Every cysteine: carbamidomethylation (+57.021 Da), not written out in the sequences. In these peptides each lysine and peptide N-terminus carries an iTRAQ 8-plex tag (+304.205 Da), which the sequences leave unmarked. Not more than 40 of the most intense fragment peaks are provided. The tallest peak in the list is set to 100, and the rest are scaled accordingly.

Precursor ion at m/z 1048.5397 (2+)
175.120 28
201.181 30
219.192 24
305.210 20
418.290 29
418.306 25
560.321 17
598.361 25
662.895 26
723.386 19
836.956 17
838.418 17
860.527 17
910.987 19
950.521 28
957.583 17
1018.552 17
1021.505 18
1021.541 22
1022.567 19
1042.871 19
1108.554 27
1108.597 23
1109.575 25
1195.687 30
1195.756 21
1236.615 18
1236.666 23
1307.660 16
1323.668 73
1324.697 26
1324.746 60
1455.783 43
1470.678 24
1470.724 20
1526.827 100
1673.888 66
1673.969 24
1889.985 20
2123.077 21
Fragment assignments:
mz,ion
175.12,y1
418.29,b1
860.53,b5
305.21,whole tag
Peptide call: ITELVNDTLASEESDR [60%]
Measured neutral mass: 2095.065 Da

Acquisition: Source organism: Arachis hypogaea. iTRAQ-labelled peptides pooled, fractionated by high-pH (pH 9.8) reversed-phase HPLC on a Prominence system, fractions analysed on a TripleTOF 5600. Sample details: run type: fraction series; material: shell; extract: high-pH reversed-phase peptide fraction; itraq channels: mixed treatment conditions. The digest was prepared with trypsin. Acquisition was done on TripleTOF 5600.